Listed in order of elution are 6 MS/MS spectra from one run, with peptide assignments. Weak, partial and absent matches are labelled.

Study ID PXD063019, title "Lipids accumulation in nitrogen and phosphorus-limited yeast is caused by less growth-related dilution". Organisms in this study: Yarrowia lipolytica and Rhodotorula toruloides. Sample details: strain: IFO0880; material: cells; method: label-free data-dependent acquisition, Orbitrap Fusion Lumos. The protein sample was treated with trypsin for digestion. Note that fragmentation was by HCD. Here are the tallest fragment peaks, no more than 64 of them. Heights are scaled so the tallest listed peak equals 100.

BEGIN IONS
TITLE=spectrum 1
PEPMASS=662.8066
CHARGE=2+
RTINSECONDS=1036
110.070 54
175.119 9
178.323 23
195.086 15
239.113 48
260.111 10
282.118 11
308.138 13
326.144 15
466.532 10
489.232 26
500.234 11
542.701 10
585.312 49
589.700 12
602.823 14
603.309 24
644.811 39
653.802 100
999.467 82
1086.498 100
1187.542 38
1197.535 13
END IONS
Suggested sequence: HTSPMADGGPAQR
Reliability: fairly confident, 90%
Alternatives: nothing close
Calculated monoisotopic mass: 1323.5990 Da | Matched intensity: 71% | Bond coverage: 5 of 12 | Taxon: Rhodotorula toruloides
Assigned peaks: precursor-H2O++ at 653.802; y11 at 1086.498; y10 at 999.467; immonium H at 110.070; y6 at 585.312; b2 at 239.113; y12 at 1187.542; b3 at 326.144; b3-H2O at 308.138; y10++ at 500.234; y1 at 175.119

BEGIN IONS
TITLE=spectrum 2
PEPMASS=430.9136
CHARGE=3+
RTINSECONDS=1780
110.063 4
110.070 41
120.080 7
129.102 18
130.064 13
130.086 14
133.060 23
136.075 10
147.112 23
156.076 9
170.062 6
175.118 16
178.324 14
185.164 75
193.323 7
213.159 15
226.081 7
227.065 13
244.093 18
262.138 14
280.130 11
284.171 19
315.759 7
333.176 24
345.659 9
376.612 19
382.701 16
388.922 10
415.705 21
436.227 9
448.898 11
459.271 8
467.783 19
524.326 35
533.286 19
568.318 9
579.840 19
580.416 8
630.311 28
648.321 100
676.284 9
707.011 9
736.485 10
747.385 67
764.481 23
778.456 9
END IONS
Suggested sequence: DQIRPLNAVHK
Reliability: confident, 98%
Alternatives: nothing close
Calculated monoisotopic mass: 1289.7204 Da | Matched intensity: 29% | Bond coverage: 6 of 10
Assigned peaks: immonium H at 110.070; y9++ at 524.326; y1 at 147.112; y8++ at 467.783; y10-NH3++ at 579.840; y2 at 284.171; y1-H2O at 129.102; b2 at 244.093; y1-NH3 at 130.086; b2-NH3 at 227.065; y5 at 568.318; y7 at 778.456; y8-NH3++ at 459.271; b2-H2O at 226.081

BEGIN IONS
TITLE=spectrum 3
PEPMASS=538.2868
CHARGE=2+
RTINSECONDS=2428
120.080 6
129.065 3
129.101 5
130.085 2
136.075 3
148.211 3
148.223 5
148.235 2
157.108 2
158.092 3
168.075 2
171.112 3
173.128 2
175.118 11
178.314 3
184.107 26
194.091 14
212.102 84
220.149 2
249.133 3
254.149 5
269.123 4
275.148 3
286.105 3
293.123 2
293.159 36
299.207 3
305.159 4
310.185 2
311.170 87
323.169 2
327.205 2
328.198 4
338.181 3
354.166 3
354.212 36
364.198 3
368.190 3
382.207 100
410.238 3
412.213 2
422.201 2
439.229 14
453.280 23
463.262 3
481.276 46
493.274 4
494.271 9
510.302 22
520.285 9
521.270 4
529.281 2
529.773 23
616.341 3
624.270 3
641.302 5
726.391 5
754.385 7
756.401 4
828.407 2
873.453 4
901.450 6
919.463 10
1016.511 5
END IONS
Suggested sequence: RYYSAIFR
Reliability: fairly confident, 85%
Alternatives: nothing close
Calculated monoisotopic mass: 1074.5611 Da | Matched intensity: 14% | Bond coverage: 5 of 7
Assigned peaks: precursor-NH3++ at 529.773; y1 at 175.118; y7 at 919.463; b6 at 754.385; immonium F at 120.080; b7 at 901.450; a6 at 726.391; b5 at 641.302; y2-NH3 at 305.159; a7 at 873.453; y6 at 756.401; immonium Y at 136.075; b5-NH3 at 624.270; y1-NH3 at 158.092; y1-H2O at 157.108; precursor-H2O++ at 529.281

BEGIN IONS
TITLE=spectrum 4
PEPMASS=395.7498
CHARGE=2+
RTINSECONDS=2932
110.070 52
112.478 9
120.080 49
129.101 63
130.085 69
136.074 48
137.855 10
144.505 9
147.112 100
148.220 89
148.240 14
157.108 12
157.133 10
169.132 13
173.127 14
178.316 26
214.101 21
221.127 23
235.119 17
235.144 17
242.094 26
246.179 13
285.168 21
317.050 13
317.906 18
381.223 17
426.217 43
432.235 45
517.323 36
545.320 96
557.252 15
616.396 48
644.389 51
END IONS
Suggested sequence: not identified

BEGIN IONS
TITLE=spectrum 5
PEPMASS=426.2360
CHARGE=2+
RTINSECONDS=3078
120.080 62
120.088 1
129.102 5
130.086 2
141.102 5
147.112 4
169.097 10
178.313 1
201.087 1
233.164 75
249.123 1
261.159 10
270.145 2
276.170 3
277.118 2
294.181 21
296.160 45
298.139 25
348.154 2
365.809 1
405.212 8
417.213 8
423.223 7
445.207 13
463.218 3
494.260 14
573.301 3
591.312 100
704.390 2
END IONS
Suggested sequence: FLPAEFK
Reliability: confident, 98%
Alternatives: nothing close
Calculated monoisotopic mass: 850.4589 Da | Matched intensity: 96% | Bond coverage: 6 of 6
Assigned peaks: y5 at 591.312; a2 at 233.164; immonium F at 120.080; y5++ at 296.160; internal-PAE at 298.139; y2 at 294.181; y4 at 494.260; internal-PAEF at 445.207; b2 at 261.159; internal-PA at 169.097; y3-H2O at 405.212; y3 at 423.223; y1-H2O at 129.102; internal-PA-CO at 141.102; y1 at 147.112; y5-H2O at 573.301; y2-H2O at 276.170; internal-EF at 277.118; y6 at 704.390; y1-NH3 at 130.086; internal-AEF at 348.154; internal-AE at 201.087; internal-EF-CO at 249.123

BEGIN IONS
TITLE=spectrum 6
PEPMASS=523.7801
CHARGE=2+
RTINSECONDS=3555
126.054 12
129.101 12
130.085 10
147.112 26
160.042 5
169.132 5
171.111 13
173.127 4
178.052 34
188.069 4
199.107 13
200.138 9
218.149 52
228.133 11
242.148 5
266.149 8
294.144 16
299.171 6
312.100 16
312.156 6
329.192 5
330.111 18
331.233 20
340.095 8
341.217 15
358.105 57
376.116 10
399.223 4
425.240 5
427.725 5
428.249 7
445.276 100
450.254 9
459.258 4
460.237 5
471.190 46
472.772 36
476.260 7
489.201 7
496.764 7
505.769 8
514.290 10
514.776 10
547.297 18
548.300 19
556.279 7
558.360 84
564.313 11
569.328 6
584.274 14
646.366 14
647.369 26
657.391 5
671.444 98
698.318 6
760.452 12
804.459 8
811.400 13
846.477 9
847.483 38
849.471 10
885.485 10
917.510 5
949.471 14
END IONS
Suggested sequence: LIMDENLAK
Reliability: leaning, 70%
Alternatives: nothing close
Assigned peaks: y4 at 445.276; internal-MDE-H2O at 358.105; y2 at 218.149; y1 at 147.112; y3 at 331.233; b5-H2O at 584.274; b7-H2O at 811.400; y1-H2O at 129.101; precursor-H2O++ at 514.776; internal-MDE at 376.116; y1-NH3 at 130.085; y2-H2O at 200.138; y4-NH3 at 428.249; internal-IMDE at 489.201; b6-H2O at 698.318; internal-NLA at 299.171